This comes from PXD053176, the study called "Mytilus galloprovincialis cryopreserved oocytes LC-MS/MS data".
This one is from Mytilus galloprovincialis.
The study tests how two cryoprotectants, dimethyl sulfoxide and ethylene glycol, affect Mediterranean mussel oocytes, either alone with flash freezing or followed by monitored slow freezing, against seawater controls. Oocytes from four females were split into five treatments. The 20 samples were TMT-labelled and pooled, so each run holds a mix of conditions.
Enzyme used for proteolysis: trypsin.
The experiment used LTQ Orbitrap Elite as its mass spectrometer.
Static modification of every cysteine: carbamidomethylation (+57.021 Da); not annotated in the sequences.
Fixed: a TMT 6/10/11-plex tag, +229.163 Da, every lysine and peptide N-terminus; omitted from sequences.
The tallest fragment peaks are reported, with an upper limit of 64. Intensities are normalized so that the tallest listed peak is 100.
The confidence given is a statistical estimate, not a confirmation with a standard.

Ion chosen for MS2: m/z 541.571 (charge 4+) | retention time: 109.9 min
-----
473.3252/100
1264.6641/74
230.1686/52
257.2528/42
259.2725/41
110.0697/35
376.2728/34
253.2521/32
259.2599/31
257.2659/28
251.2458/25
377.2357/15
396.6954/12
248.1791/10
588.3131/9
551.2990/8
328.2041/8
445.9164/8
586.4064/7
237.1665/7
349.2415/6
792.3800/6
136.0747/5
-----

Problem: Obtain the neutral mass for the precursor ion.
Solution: 2162.255 Da, i.e. (m/z − 1.00728) × 4.

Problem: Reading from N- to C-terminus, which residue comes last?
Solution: Lysine, written K.

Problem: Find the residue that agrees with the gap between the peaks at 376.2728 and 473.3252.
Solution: Gap 97.0524: proline (P), residue mass 97.0528.

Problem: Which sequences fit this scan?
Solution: FYHDKDVTILPK - confident

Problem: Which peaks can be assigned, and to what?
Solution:
376.2728	y1 +K
473.3252	y2 +P
237.1665	y2²⁺
586.4064	y3 +L
377.2357	b1 +F
792.3800	b4 +YHD
396.6954	b4²⁺
1264.6641	b6 +KD
349.2415	a1
588.3131	int. DKD
110.0697	imm(H)
136.0747	imm(Y)
230.1686	whole tag

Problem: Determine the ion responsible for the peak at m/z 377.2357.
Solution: The signal at m/z 377.2357 corresponds to b1, namely the first residue (F), charge 1+.

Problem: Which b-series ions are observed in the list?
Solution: b1, b4 and b6.